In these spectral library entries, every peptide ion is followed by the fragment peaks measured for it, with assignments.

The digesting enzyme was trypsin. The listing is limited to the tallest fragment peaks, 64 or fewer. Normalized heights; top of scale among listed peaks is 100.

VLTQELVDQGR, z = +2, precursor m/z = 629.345
```text
134.460 : 8
136.076 : 12
158.094 : 10 (y1-NH3)
167.083 : 9
175.119 : 18 (y1)
185.165 : 100 (a2)
187.144 : 10
195.076 : 13
213.159 : 45 (b2)
220.901 : 9
230.113 : 36 (internal-TQ)
232.140 : 11 (y2)
277.826 : 8
293.974 : 8
312.309 : 8
343.172 : 9 (y3-NH3)
354.162 : 12
359.157 : 12 (internal-TQE)
360.199 : 85 (y3)
428.347 : 8
463.737 : 20 (y8-H2O++)
472.243 : 13 (internal-LTQE)
475.225 : 57 (y4)
554.295 : 12
571.307 : 14 (b5)
574.294 : 47 (y5)
684.022 : 8
687.376 : 67 (y6)
816.424 : 64 (y7)
927.458 : 17 (y8-NH3)
944.480 : 26 (y8)
1045.531 : 63 (y9)
```
P(correct): 0.99

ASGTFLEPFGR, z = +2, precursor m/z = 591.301
```text
120.081 : 10 (F immonium)
131.081 : 8 (a2)
132.369 : 3
136.076 : 8
145.850 : 3
159.077 : 6 (b2)
172.106 : 3
175.119 : 5 (y1)
185.255 : 4
198.087 : 6 (b3-H2O)
199.180 : 4
205.095 : 4
228.097 : 4
239.095 : 4
248.034 : 4
285.009 : 12
288.135 : 4
296.743 : 3
299.063 : 5
355.070 : 16
416.778 : 6
434.747 : 4
459.233 : 4 (y4-NH3)
467.140 : 7
476.261 : 30 (y4)
476.779 : 5
495.274 : 6
497.898 : 4
550.260 : 5
553.183 : 5
555.194 : 100
605.304 : 12 (y5)
718.389 : 17 (y6)
865.449 : 12 (y7)
929.647 : 4
1134.544 : 4
```
P(correct): 0.99

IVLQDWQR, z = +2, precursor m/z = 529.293
```text
120.081 : 22
121.101 : 3
123.081 : 30
127.086 : 8
129.066 : 5
129.102 : 13
131.118 : 9
136.076 : 19
143.118 : 5
146.060 : 3
147.076 : 4
155.081 : 3
157.133 : 6
158.092 : 8 (y1-NH3)
159.076 : 3
159.091 : 4 (W immonium)
171.113 : 6
175.086 : 4
175.119 : 49 (y1)
183.149 : 5
185.130 : 7
185.165 : 100 (a2)
187.144 : 5
197.128 : 5
199.108 : 3
201.123 : 6
211.144 : 3
213.160 : 44 (b2)
215.138 : 6
225.123 : 3
226.119 : 3
233.165 : 6
242.149 : 12 (internal-LQ)
244.093 : 4 (internal-QD)
251.067 : 7
271.177 : 3
272.171 : 9
281.175 : 4
286.148 : 11 (y2-NH3)
302.114 : 3 (internal-DW)
303.178 : 6 (y2)
357.176 : 7 (internal-LQD)
357.669 : 3 (y5-H2O++)
401.216 : 5
472.230 : 4 (y3-NH3)
489.256 : 42 (y3)
531.294 : 3
534.304 : 7
580.317 : 3
587.257 : 4 (y4-NH3)
604.283 : 27 (y4)
614.360 : 6
615.377 : 3
640.339 : 3
702.357 : 5
714.327 : 4 (y5-H2O)
715.314 : 12 (y5-NH3)
720.865 : 3
732.342 : 33 (y5)
811.380 : 3
828.400 : 3 (y6-NH3)
842.466 : 3
845.425 : 81 (y6)
944.494 : 17 (y7)
```
P(correct): 0.99

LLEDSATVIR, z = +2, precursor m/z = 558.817
```text
120.081 : 15
127.087 : 22
128.071 : 4
129.102 : 22
130.087 : 4
136.076 : 100
143.118 : 5
147.113 : 6
156.077 : 6
158.093 : 6 (y1-NH3)
165.055 : 14
169.060 : 4
169.097 : 5
171.113 : 6
173.092 : 4 (internal-AT)
175.087 : 6
175.119 : 43 (y1)
181.096 : 4
182.081 : 36
183.149 : 7
186.088 : 4
193.097 : 21
195.088 : 4
199.071 : 4
199.181 : 87 (a2)
200.139 : 4
215.139 : 12
221.092 : 4
226.119 : 6
227.176 : 23 (b2)
237.122 : 5
239.102 : 19
243.131 : 7
252.133 : 4
270.145 : 6
271.177 : 5 (y2-NH3)
272.172 : 9
283.142 : 6
288.203 : 8 (y2)
294.659 : 4
312.156 : 4
349.151 : 10
351.203 : 4
375.166 : 4
387.271 : 5 (y3)
389.251 : 4
409.235 : 4
446.204 : 4
460.294 : 8
488.320 : 10 (y4)
561.337 : 11
588.311 : 9
646.389 : 40 (y6)
659.374 : 4
704.306 : 4
740.307 : 4
758.409 : 6
761.415 : 35 (y7)
767.476 : 4
845.452 : 4
872.448 : 10 (y8-H2O)
890.458 : 81 (y8)
968.479 : 4
1003.542 : 12 (y9)
```
P(correct): 0.99

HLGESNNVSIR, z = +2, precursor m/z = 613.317
```text
127.086 : 4
129.102 : 5
136.075 : 7
138.066 : 10
148.950 : 2
158.093 : 4 (y1-NH3)
159.076 : 5 (internal-GE-CO)
175.119 : 27 (y1)
178.134 : 11
184.214 : 2
187.071 : 9 (internal-GE)
223.155 : 87 (a2)
251.150 : 58 (b2)
266.945 : 8
268.939 : 5
281.141 : 3
283.145 : 4
290.161 : 8 (b3-H2O)
299.059 : 3
300.156 : 8 (internal-LGE)
328.943 : 4
343.921 : 3
357.067 : 7
375.235 : 3 (y3)
421.893 : 4
439.902 : 2
462.735 : 3
474.302 : 3 (y4)
499.373 : 9
507.788 : 3
568.295 : 7
603.317 : 5
604.308 : 6 (p-H2O++)
683.322 : 6
702.387 : 4 (y6)
789.415 : 17 (y7)
811.377 : 7
918.450 : 6 (y8)
924.456 : 4
925.484 : 5
958.462 : 4 (y9-NH3)
975.485 : 100 (y9)
1070.547 : 4 (y10-H2O)
1088.567 : 42 (y10)
1195.766 : 3
```
P(correct): 0.99